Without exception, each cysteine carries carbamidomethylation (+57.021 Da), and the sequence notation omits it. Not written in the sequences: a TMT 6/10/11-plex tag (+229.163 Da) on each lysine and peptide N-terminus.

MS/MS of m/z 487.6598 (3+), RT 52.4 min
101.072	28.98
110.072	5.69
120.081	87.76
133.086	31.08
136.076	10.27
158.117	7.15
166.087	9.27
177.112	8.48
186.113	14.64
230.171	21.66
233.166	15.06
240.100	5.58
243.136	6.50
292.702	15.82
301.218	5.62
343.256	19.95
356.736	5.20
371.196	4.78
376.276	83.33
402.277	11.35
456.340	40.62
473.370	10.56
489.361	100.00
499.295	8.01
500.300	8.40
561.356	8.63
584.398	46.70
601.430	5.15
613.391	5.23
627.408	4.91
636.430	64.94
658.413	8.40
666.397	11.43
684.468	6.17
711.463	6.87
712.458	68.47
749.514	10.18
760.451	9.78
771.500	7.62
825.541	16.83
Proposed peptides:
1. LLQQLFLK | 0.99
Theoretical neutral mass: 1459.9532 Da | Share of listed intensity explained: 70% | Neutral mass: 1459.958 Da
Fragment ions:
101.072 imm(Q)
120.081 imm(F)
230.171 tag ion
343.256 b1
376.276 y1
456.340 b2
489.361 y2
584.398 b3
636.430 y3
712.458 b4
749.514 y4
825.541 b5

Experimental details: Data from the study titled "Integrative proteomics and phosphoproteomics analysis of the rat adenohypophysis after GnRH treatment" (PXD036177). Origin (species): Rattus norvegicus. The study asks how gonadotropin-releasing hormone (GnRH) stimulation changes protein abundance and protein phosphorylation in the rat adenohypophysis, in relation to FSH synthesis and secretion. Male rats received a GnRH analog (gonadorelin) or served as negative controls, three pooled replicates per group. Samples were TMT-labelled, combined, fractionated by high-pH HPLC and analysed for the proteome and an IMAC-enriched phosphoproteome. Conditions of this sample: material: adenohypophysis; multiplexed conditions: negative control and GnRH (gonadorelin) treated. The proteins were cleaved with trypsin. Fragmentation: HCD; instrument: Q Exactive HF.